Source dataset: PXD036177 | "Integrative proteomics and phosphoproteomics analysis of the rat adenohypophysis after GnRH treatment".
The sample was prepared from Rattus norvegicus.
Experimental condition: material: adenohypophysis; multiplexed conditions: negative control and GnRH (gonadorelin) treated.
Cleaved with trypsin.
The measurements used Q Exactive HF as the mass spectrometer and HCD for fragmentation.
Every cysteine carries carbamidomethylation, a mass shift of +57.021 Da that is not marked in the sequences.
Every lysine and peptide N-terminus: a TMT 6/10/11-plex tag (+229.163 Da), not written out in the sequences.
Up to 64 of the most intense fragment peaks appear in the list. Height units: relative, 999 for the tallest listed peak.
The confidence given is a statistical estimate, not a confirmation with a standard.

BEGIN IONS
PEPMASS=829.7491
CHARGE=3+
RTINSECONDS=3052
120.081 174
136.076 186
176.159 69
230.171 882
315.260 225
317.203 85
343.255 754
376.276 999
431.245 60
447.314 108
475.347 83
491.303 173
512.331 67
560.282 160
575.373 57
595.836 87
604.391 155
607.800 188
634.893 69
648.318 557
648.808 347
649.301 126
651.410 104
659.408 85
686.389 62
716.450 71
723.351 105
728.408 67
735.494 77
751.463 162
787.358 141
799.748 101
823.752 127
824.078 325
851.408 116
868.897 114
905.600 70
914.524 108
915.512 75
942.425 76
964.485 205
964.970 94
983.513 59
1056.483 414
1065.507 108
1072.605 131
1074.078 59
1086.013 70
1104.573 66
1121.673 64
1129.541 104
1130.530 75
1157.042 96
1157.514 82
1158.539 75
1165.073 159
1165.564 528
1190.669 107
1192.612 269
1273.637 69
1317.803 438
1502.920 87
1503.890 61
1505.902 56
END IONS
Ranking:
#1 SNEYQLIDCAQYFLDK, carrying a sodium ion in place of a proton (+21.982 Da) at an undetermined site - probable, 90%
Observed mass: 2486.225 Da
Ion assignments: y1 376.28; y2 491.30; y3 604.39; y4 751.46; y5 914.52; y8 1273.64; y15++ 1086.01; b1 317.20; b2 431.25; b3 560.28; b4 723.35; b5 851.41; b6 964.49; precursor-H2O+++ 823.75; precursor-NH3+++ 824.08; immonium F 120.08; immonium Y 136.08; whole tag 230.17